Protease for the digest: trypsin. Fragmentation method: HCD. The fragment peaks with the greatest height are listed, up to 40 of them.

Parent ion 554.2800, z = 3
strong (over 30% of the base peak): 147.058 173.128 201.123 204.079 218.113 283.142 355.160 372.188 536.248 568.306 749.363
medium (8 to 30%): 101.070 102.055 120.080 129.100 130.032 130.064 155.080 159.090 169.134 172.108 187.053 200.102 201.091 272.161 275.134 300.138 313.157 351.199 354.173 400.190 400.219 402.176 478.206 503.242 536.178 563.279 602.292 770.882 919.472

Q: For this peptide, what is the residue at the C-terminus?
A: Alanine, A.

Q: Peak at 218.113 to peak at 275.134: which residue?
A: Gap of 57.021 observed, consistent with residue mass 57.021 for glycine (G).

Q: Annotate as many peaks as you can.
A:
218.113 → y2 +QA
275.134 → y3 +G
372.188 → y4 +P
568.306 → y6 +PV
201.123 → b2 +SI
272.161 → b3 +A
400.219 → b4 +Q
563.279 → b5 +Y
749.363 → b6 +W
919.472 → b8 +LG
200.102 → y2-H2O
201.091 → y2-NH3
355.160 → y4-NH3
173.128 → a2
155.080 → int(PG)
283.142 → int(PGQ)
478.206 → int(QYW)
101.070 → imm Q
159.090 → imm W

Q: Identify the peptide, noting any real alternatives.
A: SIAQYWLGC(pam)PVPGQA, 0.90

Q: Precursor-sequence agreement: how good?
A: The error is +6.2 ppm relative to the theoretical m/z of 554.2766.

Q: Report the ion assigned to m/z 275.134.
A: m/z 275.134 is identified as y3, representing the last 3 residues (GQA), charge 1+.